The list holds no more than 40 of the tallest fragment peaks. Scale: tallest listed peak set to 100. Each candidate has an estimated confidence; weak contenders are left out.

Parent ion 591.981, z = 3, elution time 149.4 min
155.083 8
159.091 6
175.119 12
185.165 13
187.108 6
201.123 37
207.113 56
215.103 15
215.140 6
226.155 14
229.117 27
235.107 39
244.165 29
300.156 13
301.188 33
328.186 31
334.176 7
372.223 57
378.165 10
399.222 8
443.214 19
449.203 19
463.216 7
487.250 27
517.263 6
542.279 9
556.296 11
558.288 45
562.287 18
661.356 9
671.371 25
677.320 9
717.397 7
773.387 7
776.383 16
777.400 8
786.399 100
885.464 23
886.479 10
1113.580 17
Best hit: AYVDLVDLVDLADAGPK
Estimated probability: 99%
Modified residues: none; Calculated mass: 1772.9196 Da; Intensity explained: 86%; Backbone bonds with an ion: 14 of 16; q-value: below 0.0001; From protein: 5-methyltetrahydropteroyltriglutamate--homocysteine methyltransferase (metE, Q1LEK0); Species: Cupriavidus metallidurans; Precursor neutral mass: 1772.921 Da
Assignments:
155.08	int. GP
187.11	int. VD-CO
201.12	int. DL-CO
207.11	a2
215.10	int. VD
226.16	y2-H2O
229.12	int. DL
235.11	b2
244.17	y2
300.16	int. DLA
301.19	y3
328.19	int. VDL
334.18	b3
372.22	y4
378.17	int. YVD
399.22	int. VDLA
443.21	int. DLVD
449.20	b4
487.25	y5
558.29	y6
562.29	b5
661.36	b6
671.37	y7
776.38	b7
786.40	y8
885.46	y9
1113.58	y11

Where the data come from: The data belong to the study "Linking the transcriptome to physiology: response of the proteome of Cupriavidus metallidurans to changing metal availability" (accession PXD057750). Organism of origin: Cupriavidus metallidurans CH34. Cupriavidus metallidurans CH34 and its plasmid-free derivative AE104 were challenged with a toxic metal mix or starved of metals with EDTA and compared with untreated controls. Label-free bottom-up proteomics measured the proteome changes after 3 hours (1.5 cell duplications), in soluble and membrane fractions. The digesting enzyme was trypsin. Fragmentation was carried out by HCD, with Orbitrap Exploris 480 as the instrument.